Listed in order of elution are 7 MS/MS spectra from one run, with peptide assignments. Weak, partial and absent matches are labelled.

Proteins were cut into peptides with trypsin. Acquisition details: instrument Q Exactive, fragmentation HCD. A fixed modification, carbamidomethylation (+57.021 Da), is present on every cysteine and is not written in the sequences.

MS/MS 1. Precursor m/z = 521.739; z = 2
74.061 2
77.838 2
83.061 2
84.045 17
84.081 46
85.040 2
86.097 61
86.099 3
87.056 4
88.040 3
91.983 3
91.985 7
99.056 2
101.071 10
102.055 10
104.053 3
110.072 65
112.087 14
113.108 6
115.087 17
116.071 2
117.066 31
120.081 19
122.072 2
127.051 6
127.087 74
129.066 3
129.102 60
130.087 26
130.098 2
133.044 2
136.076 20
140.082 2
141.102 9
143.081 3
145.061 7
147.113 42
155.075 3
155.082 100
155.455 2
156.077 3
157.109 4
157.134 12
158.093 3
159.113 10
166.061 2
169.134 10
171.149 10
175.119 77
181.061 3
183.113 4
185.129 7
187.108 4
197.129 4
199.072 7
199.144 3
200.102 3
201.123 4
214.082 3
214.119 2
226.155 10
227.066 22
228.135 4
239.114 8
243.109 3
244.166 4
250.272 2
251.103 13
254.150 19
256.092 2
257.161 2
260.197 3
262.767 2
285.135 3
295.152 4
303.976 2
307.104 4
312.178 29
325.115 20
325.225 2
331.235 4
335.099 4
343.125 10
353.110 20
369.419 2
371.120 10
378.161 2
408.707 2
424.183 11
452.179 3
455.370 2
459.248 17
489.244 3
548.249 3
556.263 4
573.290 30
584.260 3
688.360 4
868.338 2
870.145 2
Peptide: (-17.03)-QDGSVNFHR - likely, 80%
Measured neutral mass: 1041.463 Da
Fragment assignments: 84.045 -> a_1, 87.056 -> immonium N, 88.040 -> immonium D, 101.071 -> immonium Q, 110.072 -> immonium H, 112.087 -> immonium R-NH3, 120.081 -> immonium F, 157.109 -> y_1-H2O, 158.093 -> y_1-NH3, 175.119 -> y_1, 199.072 -> a_2, 227.066 -> b_2, 256.092 -> a_3, 295.152 -> y_2-NH3, 312.178 -> y_2, 343.125 -> a_4, 353.110 -> b_4-H2O, 371.120 -> b_4, 408.707 -> y_7^2+, 452.179 -> b_5-H2O, 459.248 -> y_3, 556.263 -> y_4-NH3, 573.290 -> y_4

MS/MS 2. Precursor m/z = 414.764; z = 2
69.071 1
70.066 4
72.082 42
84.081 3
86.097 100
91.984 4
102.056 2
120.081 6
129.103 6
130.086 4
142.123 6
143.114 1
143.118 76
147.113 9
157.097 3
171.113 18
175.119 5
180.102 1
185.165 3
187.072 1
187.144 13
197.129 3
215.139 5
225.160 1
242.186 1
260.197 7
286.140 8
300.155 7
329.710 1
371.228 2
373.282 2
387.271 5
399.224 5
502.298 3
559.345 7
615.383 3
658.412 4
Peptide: GLVGEIIK - likely, 80%
Measured neutral mass: 827.513 Da
Fragment assignments: 72.082 -> immonium V, 84.081 -> immonium K-NH3, 86.097 -> immonium L/I, 102.056 -> immonium E, 129.103 -> y_1-H2O, 130.086 -> y_1-NH3, 143.118 -> a_2, 147.113 -> y_1, 157.097 -> internal VG, 171.113 -> b_2, 187.072 -> internal GE, 242.186 -> a_3, 260.197 -> y_2, 286.140 -> internal VGE, 300.155 -> internal GEI, 329.710 -> y_6^2+, 373.282 -> y_3, 399.224 -> internal LVGE, 559.345 -> y_5, 658.412 -> y_6

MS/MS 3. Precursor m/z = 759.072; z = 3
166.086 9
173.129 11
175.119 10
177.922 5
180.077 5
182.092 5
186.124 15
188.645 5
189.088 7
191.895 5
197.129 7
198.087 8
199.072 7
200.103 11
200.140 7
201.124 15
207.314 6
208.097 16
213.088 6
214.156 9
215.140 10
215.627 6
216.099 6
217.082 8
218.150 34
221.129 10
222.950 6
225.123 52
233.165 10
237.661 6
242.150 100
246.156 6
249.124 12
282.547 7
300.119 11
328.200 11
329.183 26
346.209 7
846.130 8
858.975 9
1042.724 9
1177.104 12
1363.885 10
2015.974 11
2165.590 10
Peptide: IQSETFLEDGKAQLQQIQAK - probable, 90%
Share of listed intensity explained: 62%; Measured neutral mass: 2274.194 Da
Fragment assignments: 186.124 -> internal GK, 189.088 -> internal SE-CO, 198.087 -> internal QS-H2O, 199.072 -> internal SE-H2O, 200.103 -> internal AQ, 200.140 -> y_2-H2O, 201.124 -> y_2-NH3, 214.156 -> a_2, 216.099 -> internal QS, 217.082 -> internal SE, 218.150 -> y_2, 221.129 -> internal TF-CO, 225.123 -> b_2-NH3, 242.150 -> b_2, 249.124 -> internal TF, 328.200 -> y_3-H2O, 329.183 -> b_3, 346.209 -> y_3, 858.975 -> y_15^2+

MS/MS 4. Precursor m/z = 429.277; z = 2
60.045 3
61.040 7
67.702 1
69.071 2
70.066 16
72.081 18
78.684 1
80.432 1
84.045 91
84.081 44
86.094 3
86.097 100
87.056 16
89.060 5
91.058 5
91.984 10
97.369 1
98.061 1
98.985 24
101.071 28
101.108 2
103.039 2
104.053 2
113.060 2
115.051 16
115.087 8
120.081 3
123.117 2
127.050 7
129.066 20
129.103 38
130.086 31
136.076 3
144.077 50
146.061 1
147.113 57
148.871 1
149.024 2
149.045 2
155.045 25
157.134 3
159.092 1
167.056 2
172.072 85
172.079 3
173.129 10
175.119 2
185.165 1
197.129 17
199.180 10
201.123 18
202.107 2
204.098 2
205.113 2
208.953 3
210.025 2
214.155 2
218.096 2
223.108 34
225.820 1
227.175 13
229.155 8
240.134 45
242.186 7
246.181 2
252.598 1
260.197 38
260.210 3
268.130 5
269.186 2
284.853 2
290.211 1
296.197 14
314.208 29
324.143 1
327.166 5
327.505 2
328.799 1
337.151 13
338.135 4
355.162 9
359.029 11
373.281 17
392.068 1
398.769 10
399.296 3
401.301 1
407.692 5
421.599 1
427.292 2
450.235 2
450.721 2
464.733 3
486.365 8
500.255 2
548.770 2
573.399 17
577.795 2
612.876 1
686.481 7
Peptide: GNISLLLK - probable, 95%
Share of listed intensity explained: 52%; Measured neutral mass: 856.539 Da
Fragment assignments: 60.045 -> immonium S, 84.081 -> immonium K-NH3, 86.097 -> immonium L/I, 87.056 -> immonium N, 101.108 -> immonium K, 129.103 -> y_1-H2O, 130.086 -> y_1-NH3, 144.077 -> a_2, 147.113 -> y_1, 155.045 -> b_2-NH3, 172.072 -> b_2, 242.186 -> y_2-H2O, 260.197 -> y_2, 268.130 -> b_3-NH3, 296.197 -> internal ISL-H2O, 314.208 -> internal ISL, 355.162 -> b_4-NH3, 373.281 -> y_3, 427.292 -> internal ISLL, 486.365 -> y_4, 573.399 -> y_5, 686.481 -> y_6

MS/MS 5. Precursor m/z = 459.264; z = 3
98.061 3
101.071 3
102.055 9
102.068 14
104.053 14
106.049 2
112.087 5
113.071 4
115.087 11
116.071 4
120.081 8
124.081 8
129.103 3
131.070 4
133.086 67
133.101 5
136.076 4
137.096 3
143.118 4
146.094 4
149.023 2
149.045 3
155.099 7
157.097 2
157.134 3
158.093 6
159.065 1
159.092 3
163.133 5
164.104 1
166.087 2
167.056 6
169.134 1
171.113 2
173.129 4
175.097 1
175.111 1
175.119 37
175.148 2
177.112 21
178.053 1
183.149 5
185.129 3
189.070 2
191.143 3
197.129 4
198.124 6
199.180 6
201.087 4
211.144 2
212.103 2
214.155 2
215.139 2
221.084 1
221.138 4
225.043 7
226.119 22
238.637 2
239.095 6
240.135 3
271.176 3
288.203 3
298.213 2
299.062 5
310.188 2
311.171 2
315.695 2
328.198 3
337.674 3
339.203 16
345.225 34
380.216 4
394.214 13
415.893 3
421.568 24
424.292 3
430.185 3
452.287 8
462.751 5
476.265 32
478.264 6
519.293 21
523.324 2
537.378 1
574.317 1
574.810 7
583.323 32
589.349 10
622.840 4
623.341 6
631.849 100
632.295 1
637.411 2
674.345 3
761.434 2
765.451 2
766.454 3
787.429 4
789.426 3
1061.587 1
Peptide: unknown
Measured neutral mass: 1374.770 Da

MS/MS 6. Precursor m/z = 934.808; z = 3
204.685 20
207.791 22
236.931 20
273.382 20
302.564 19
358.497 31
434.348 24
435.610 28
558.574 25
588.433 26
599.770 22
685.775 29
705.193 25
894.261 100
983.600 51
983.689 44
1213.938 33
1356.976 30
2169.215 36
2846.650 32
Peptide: unassigned
Measured neutral mass: 2801.402 Da

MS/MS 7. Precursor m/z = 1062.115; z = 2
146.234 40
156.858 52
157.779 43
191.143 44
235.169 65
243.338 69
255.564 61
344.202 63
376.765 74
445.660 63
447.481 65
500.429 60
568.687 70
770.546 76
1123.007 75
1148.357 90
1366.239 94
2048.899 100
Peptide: unidentified
Measured neutral mass: 2122.215 Da